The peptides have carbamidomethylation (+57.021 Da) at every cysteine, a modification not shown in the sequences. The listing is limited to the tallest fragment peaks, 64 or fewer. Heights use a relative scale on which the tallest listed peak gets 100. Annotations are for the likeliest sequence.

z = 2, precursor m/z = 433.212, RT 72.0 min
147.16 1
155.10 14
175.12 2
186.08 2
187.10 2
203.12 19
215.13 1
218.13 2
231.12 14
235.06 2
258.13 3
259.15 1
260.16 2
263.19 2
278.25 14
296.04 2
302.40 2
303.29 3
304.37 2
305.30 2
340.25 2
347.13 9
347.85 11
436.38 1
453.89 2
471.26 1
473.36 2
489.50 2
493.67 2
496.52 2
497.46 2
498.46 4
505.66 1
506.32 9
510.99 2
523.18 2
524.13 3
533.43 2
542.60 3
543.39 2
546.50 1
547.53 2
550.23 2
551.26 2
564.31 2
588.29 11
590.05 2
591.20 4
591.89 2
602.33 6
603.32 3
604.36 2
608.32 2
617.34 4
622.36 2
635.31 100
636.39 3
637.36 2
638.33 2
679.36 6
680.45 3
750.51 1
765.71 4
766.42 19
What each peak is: 278.25 = y2 +MK | 506.32 = y4 +LD | 635.31 = y5 +E | 766.42 = y6 +M | 231.12 = b2 +VM | 473.36 = b4 +EL | 588.29 = b5 +D | 617.34 = y5-H2O | 203.12 = a2 | 636.39 = y5 isotope
Best match: VMELDMK [confident]
Modifications: none
Theoretical neutral mass: 864.4085 Da
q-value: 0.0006
Protein: Putative membrane protein (yvqG, Q6MHB4)
Protein's organism: Bdellovibrio bacteriovorus
Precursor neutral mass: 864.409 Da

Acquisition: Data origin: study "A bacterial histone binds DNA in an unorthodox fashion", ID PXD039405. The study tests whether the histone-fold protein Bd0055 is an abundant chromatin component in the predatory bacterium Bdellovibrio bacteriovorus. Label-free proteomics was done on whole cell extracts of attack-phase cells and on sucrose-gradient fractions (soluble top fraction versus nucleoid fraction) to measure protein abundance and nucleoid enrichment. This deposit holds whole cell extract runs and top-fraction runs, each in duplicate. Sample conditions: organism: Bdellovibrio bacteriovorus; material: cells; extract: sucrose gradient top fraction (soluble cytosolic proteins); method: LTQ Orbitrap Velos, CID, 120 min stepped gradient. The sample was digested using trypsin. Fragmentation by CID. Low-resolution MS/MS; allow 0.5 m/z on fragment masses.